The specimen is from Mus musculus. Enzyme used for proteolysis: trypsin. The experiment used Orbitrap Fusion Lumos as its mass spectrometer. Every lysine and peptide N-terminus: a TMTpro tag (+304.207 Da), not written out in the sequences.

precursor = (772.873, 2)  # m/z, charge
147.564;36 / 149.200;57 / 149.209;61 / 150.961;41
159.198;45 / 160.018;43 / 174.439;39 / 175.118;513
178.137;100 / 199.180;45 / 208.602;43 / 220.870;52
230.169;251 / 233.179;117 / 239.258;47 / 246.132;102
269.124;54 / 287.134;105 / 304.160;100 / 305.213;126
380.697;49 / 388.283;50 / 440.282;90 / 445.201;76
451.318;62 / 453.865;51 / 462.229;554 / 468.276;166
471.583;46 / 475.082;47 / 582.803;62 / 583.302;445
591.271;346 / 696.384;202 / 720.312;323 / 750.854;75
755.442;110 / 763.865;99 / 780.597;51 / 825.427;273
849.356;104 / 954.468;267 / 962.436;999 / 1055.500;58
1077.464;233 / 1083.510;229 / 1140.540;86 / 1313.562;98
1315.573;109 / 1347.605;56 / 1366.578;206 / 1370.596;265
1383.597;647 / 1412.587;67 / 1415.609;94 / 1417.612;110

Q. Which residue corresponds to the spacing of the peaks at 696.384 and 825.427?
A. Gap: 129.043 | Match: glutamate (E) | Residue mass: 129.043

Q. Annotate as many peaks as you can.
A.
962.44	y8
462.23	y4
175.12	y1
583.30	b2
591.27	y5
720.31	y6
825.43	b4
954.47	b5
1077.46	y9
1083.51	b6
696.38	b3
468.28	b1
305.21	cleaved tag
287.13	y2-NH3
849.36	y7
304.16	y2
763.87	prec-H2O++
440.28	a1
1140.54	b7
445.20	y4-NH3

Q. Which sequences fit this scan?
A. YDIEEEGTER [99%]

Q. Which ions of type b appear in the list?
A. b1, b2, b3, b4, b5, b6 and b7.

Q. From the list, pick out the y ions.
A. y1, y2, y4, y5, y6, y7, y8 and y9.

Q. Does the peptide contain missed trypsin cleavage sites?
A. Missed cleavages: none.